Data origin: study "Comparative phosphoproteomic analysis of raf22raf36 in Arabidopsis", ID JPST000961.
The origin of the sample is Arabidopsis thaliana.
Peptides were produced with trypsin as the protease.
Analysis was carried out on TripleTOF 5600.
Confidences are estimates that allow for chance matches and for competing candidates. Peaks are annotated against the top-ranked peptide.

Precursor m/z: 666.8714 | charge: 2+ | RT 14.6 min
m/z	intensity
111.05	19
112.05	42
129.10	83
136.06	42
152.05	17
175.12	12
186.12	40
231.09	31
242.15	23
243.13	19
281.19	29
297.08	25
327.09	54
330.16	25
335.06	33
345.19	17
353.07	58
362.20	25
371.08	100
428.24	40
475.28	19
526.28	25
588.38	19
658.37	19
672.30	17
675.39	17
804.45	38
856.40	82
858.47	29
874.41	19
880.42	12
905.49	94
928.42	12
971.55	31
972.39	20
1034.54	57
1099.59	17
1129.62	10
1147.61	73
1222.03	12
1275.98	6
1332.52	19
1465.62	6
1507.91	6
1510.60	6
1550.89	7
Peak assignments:
ion	m/z
y3+ +QSK	362.20
y5+ +LL	588.38
y7+ +ES	804.45
y8+ +T	905.49
y9+ +E	1034.54
y10+ +L	1147.61
b2+ +GK	186.12
b4+ +LE	428.24
b8+	858.47
b9+ +L	971.55
b10+ +Q	1099.59
y1-H2O+	129.10
y6-NH3+	658.37
y10-H2O+	1129.62
b3-H2O+	281.19
Shortlist:
- GKLETESLLQSK (near certain)
Elemental formula: C57H101N15O21
Precursor mass error: -1.0 ppm
Intensity explained: 43%
Precursor neutral mass: 1331.728 Da